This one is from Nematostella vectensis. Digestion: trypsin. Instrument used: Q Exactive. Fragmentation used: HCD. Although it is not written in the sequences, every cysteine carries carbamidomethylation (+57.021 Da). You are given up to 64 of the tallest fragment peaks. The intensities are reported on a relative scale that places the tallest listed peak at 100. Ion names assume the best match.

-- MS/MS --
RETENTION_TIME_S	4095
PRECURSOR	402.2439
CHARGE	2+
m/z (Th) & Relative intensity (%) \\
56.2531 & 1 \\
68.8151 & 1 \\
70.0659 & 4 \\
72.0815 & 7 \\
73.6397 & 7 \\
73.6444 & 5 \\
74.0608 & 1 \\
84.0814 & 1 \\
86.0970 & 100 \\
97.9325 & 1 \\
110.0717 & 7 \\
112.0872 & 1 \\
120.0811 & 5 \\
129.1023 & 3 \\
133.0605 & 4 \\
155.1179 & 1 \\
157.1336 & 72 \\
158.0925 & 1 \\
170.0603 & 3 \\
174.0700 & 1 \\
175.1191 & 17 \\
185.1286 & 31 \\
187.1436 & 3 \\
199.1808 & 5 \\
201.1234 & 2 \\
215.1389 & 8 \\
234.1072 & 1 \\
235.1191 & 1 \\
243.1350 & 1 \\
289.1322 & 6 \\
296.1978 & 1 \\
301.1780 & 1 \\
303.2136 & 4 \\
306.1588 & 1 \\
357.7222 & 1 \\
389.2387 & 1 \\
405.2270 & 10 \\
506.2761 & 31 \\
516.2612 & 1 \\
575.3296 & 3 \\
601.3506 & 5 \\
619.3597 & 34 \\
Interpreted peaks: imm(V) = 72.0815, imm(T) = 74.0608, imm(L/I) = 86.0970, imm(R-NH3) = 112.0872, a2 = 157.1336, y1-NH3 = 158.0925, y1 = 175.1191, b2 = 185.1286, internal LT-CO = 187.1436, internal TV = 201.1234, internal LT = 215.1389, y2-NH3 = 289.1322, y5-H2O++ = 301.1780, y2 = 306.1588, y6-H2O++ = 357.7222, y3 = 405.2270, y4 = 506.2761, y5-H2O = 601.3506, y5 = 619.3597
Candidate peptides:
- ALLTVMR [high, 99%]
Modifications: none
Elemental formula: C35H66N10O9S
Monoisotopic mass: 802.4735 Da
Error: -0.3 ppm
Matched intensity: 84%
From protein: Uncharacterized protein (NEMVEDRAFT_v1g247874, A7SX05)
Position in protein: 218-224
Species: Nematostella vectensis
Stretches of unproven order: A1-L2